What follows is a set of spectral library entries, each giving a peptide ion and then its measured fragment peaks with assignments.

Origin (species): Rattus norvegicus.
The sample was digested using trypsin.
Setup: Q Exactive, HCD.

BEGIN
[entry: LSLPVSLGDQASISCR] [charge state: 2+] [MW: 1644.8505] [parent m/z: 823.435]
peak         m/z          intensità    assegnazione
1            147.113      78
2            159.092      84
3            169.134      401          internal PV-CO
4            173.092      56
5            173.128      107          a2
6            175.120      99           y1
7            183.113      66           b2-H2O
8            185.165      113
9            197.128      253          internal PV
10           201.123      185          b2
11           211.144      60           internal LP
12           213.160      80
13           234.146      109
14           248.160      83
15           266.150      140          internal PVS-H2O
16           280.166      76
17           283.103      48
18           284.161      234          internal PVS
19           296.196      146          b3-H2O
20           329.193      111
21           336.166      341
22           337.148      149
23           349.173      62
24           354.178      192
25           365.160      120          y3
26           379.234      142
27           382.172      313
28           389.181      73
29           397.243      112          internal SLPV
30           477.232      73
31           495.256      54
32           565.276      126          y5
33           569.287      54
34           592.257      88
35           597.337      103
36           636.313      134          y6
37           657.826      47           y13-H2O(2+)
38           658.325      61           y13-NH3(2+)
39           666.832      314          y13(2+)
40           667.334      333          y13(2+) M+1
41           693.305      106
42           723.374      66           y14(2+)
43           727.353      70
44           747.328      72
45           764.371      342          y7
46           866.982      52
47           879.395      179          y8
48           927.448      79
49           936.419      903          y9
50           966.415      51
51           974.525      56
52           975.529      82
53           1049.505     360          y10
54           1089.559     78
55           1116.551     60
56           1118.541     55
57           1119.532     61
58           1136.537     999          y11
59           1187.601     52
60           1235.604     212          y12
61           1303.687     48
62           1332.658     662          y13
63           1335.634     49
64           1574.710     72
END
Confidence: 0.99

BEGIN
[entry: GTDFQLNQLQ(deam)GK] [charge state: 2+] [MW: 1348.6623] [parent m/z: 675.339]
peak         m/z          intensità    assegnazione
1            141.065      333          b2-H2O
2            147.112      114          y1
3            159.076      132          b2
4            165.102      52
5            184.108      44
6            186.123      57           y2-H2O
7            197.128      36
8            200.139      33           internal LN-CO
9            204.134      481          y2
10           217.081      40           internal TD
11           225.123      36
12           228.133      285          internal LN
13           235.107      388          internal DF-CO
14           243.108      203          internal NQ
15           256.092      587          b3-H2O
16           259.107      40
17           263.102      115          internal DF
18           274.102      374          b3
19           276.134      209          internal FQ
20           315.166      299          y3-H2O
21           333.176      344          y3
22           339.167      94
23           342.165      41
24           356.191      215          internal QLN
25           375.167      41
26           385.133      38
27           391.160      124          internal DFQ
28           393.174      191          a4
29           403.161      36           b4-H2O
30           410.238      36
31           421.171      107          b4
32           446.261      305          y4
33           456.751      38
34           467.223      111
35           485.234      48           internal NQLQ(deam)
36           549.224      35           b5
37           556.309      47
38           557.293      132          y5-NH3
39           574.317      96           y5
40           580.306      51
41           597.334      41
42           634.318      34           a6
43           654.315      33
44           662.315      43           b6
45           671.338      49           y6-NH3
46           688.360      690          y6
47           704.336      333
48           746.342      46
49           784.411      53           y7-NH3
50           801.444      999          y7
51           806.424      36
52           851.398      57
53           859.448      34
54           911.492      123
55           912.478      393          y8-NH3
56           929.506      318          y8
57           938.439      127
58           1021.492     53
59           1051.515     37
60           1076.565     214          y9
61           1122.549     95
62           1174.575     42           y10-NH3
63           1191.600     121          y10
64           1192.588     92
END
Confidence: 0.99